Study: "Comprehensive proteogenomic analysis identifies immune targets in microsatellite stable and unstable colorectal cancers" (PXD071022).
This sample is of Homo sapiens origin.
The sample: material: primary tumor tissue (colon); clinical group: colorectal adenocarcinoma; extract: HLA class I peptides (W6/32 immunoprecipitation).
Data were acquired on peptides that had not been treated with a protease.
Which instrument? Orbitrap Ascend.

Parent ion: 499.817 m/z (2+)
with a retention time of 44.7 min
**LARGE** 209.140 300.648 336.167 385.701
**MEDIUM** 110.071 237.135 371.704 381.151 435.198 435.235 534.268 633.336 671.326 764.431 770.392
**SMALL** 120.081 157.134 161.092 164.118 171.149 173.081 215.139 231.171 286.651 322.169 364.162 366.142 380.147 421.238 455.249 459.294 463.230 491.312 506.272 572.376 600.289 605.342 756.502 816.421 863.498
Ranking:
  EIAIIPSKK - 90%
PTMs: none
Elemental formula: C46H83N11O13
Theoretical neutral mass: 997.6172 Da
Cleavages seen: 3 of 8
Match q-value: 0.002
Organism: Homo sapiens
Neutral mass: 997.619 Da
Order not fixed by the main ion series: E1-I2, A3-I4, P6-K9
Peaks accounted for: 459.294 [y4] | 572.376 [y5] | 756.502 [y7] | 215.139 [a2] | 491.312 [prec-NH3²⁺]